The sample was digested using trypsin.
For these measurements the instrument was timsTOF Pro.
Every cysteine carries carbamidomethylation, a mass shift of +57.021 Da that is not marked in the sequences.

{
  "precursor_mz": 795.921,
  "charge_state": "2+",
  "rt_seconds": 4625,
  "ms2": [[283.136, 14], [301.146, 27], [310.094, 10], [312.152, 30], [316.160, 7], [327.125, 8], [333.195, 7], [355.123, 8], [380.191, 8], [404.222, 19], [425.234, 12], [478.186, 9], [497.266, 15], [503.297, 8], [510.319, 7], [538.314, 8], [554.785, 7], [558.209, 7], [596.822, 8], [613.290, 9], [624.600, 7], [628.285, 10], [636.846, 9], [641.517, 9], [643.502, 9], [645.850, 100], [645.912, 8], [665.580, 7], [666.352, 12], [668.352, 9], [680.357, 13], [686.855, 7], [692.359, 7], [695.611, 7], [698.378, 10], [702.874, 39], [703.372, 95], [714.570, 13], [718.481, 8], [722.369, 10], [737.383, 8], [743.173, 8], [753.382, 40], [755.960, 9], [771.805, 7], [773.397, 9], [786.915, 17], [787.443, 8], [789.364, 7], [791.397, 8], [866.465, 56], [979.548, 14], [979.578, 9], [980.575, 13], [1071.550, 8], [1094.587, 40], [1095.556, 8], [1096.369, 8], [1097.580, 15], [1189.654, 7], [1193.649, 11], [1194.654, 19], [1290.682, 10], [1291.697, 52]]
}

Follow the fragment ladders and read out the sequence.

The precursor is at m/z 795.921, its charge is 2+, and its neutral mass is 1589.827 Da.

y fragments, read from the C-terminus, starting with one water and one proton (19.018):
y2 333.195: +314.177 = maybe K + W; order not shown
y3 404.222: +71.027 = A
y4 503.297: +99.075 = V
y5 666.352: +163.055 = Y
y6 753.382: +87.030 = S
y7 866.465: +113.083 = L/I
y8 979.548: +113.083 = L/I
y9 1094.587: +115.039 = D
y10 1193.649: +99.062 = V
y11 1290.682: +97.033 = P
Step from the final y ion to the whole peptide (MH+): 300.15 = a gap (residues unknown)

Reading from the N-terminal end, the b series starts at a proton (1.007):
b 301.146: +300.139 = maybe H + Y, or N + W; order not shown
b 497.266: +196.120 = maybe P + V; order not shown

Result: (300.139 Da)PVDLLSYVA(314.177 Da), incomplete where a mass is shown. L stands for leucine or isoleucine, which have the same mass.

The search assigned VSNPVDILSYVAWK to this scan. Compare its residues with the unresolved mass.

- VSN: calculated 300.143, observed 300.139
- WK: calculated 314.174, observed 314.177
Whole peptide: calculated 1589.845 Da, measured 1589.827.

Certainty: very strong, 99%
Ions assigned: [(283.136, "b3-18"), (301.146, "b3"), (312.152, "internal PVD"), (316.160, "y2-17"), (333.195, "y2"), (380.191, "b4-18"), (404.222, "y3"), (425.234, "y7-17^2+"), (497.266, "b5"), (503.297, "y4"), (538.314, "internal PVDIL"), (636.846, "y11-18^2+"), (645.850, "y11^2+"), (666.352, "y5"), (702.874, "y12^2+"), (737.383, "y13-18^2+"), (753.382, "y6"), (786.915, "prec-18^2+"), (866.465, "y7"), (979.548, "y8"), (1094.587, "y9"), (1193.649, "y10"), (1290.682, "y11")]